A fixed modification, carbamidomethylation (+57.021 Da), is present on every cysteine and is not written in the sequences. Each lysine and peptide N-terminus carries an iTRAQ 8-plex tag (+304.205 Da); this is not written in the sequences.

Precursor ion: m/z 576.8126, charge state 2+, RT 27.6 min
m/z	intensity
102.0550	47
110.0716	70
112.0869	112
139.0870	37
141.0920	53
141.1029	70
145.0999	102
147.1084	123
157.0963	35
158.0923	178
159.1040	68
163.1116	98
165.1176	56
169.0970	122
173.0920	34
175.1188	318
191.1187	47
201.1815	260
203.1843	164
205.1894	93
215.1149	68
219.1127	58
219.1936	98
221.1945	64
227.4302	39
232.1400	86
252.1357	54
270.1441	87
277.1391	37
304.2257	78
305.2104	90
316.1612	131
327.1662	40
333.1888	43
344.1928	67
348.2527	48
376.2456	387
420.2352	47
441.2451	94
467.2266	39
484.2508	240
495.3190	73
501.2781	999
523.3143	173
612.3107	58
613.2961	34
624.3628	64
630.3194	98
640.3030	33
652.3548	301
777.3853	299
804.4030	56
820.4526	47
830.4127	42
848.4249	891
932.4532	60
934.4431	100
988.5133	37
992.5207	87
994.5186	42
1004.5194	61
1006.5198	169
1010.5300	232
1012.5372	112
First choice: AFEPATGR
Chance of being right: 90%
Lower-ranked matches: none close
Chemical formula: C44[13C]7H81N14[15N]O15
Monoisotopic mass: 1151.6242 Da
Mass error: -11.7 ppm
Bonds covered: 6 of 7
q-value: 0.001
Organism: Capra hircus
Measured neutral mass: 1151.611 Da
Residues whose order the peaks leave open: P4-A5
Matched peaks:
102.0550	47	immonium E
110.0716	70	none
112.0869	112	immonium R-17
139.0870	37	none
141.0920	53	none
141.1029	70	internal PA-28
145.0999	102	none
147.1084	123	none
157.0963	35	none
158.0923	178	y1-17
159.1040	68	none
163.1116	98	none
165.1176	56	none
169.0970	122	internal PA
173.0920	34	internal AT
175.1188	318	y1
191.1187	47	none
201.1815	260	none
203.1843	164	none
205.1894	93	none
215.1149	68	y2-17
219.1127	58	none
219.1936	98	none
221.1945	64	none
227.4302	39	none
232.1400	86	y2
252.1357	54	internal PAT-18
270.1441	87	internal PAT
277.1391	37	none
304.2257	78	none
305.2104	90	cleaved tag
316.1612	131	y3-17
327.1662	40	internal PATG
333.1888	43	y3
344.1928	67	none
348.2527	48	a1
376.2456	387	b1
420.2352	47	none
441.2451	94	none
467.2266	39	none
484.2508	240	y5-17
495.3190	73	a2
501.2781	999	y5
523.3143	173	b2
612.3107	58	y6-18
613.2961	34	y6-17
624.3628	64	a3
630.3194	98	y6
640.3030	33	none
652.3548	301	b3
777.3853	299	y7
804.4030	56	none
820.4526	47	b5
830.4127	42	none
848.4249	891	none
932.4532	60	none
934.4431	100	none
988.5133	37	none
992.5207	87	none
994.5186	42	none
1004.5194	61	none
1006.5198	169	none
1010.5300	232	none
1012.5372	112	none

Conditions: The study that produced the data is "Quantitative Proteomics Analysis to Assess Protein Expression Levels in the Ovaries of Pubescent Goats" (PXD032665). Taxonomy: Capra hircus. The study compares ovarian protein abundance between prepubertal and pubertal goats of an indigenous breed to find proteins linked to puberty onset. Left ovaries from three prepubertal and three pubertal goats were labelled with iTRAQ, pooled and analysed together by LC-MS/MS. Experimental condition: strain: Anhui white goat; material: ovary; itraq mix: prepubertal and pubertal ovaries. Protein cleavage by trypsin. MS used: Q Exactive HF.